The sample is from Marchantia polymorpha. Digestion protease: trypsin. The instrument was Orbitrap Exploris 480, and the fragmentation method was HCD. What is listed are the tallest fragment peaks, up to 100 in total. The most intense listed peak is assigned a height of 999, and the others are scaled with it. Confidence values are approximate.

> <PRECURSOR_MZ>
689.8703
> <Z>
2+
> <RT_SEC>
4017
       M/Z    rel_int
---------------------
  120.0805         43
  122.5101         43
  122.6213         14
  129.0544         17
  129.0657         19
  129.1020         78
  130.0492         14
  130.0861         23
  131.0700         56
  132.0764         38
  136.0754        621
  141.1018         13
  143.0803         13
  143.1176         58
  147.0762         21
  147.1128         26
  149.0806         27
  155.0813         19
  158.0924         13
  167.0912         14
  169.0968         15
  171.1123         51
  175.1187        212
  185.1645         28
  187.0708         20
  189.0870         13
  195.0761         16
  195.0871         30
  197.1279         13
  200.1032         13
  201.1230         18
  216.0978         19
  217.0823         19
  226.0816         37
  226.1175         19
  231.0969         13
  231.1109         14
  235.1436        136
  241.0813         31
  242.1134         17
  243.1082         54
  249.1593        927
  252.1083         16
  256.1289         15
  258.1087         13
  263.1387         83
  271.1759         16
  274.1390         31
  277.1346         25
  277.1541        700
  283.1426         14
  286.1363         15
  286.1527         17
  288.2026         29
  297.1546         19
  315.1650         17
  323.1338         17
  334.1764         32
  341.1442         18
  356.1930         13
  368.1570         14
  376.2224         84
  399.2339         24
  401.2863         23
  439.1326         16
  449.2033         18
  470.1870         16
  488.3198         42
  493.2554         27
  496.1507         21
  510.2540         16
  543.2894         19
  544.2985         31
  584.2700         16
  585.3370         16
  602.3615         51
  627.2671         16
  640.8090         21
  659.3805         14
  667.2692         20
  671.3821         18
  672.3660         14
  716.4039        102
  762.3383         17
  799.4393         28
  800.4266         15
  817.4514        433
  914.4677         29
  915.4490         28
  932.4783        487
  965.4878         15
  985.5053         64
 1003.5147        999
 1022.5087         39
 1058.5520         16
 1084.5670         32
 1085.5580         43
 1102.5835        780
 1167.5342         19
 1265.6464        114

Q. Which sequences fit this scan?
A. IYVADTNNSLIR
Confidence in the match: very strong, 99%
Runners-up: none

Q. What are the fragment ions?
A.
Imm-Y: 136.08
int. VA-CO: 143.12
y1-NH3: 158.09
int. VA: 171.11
y1: 175.12
int. AD: 187.07
int. DT-CO: 189.09
int. SL: 201.12
int. TN: 216.10
int. DT: 217.08
int. YV-CO: 235.14
a2: 249.16
int. YV: 263.14
y2-NH3: 271.18
b2: 277.15
y2: 288.20
int. NSL-H2O: 297.15
int. NSL: 315.17
int. YVA: 334.18
b3: 376.22
y3: 401.29
int. YVAD: 449.20
y4: 488.32
y9-H2O^2: 493.26
y5-NH3: 585.34
y5: 602.36
y6: 716.40
y7-H2O: 799.44
y7-NH3: 800.43
y7: 817.45
y8-H2O: 914.47
y8-NH3: 915.45
y8: 932.48
y9-H2O: 985.51
y9: 1003.51
y10-H2O: 1084.57
y10-NH3: 1085.56
y10: 1102.58
y11: 1265.65

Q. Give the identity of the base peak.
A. You are looking at y9 at m/z 1003.5147, which corresponds to the last 9 residues (ADTNNSLIR), charge 1+.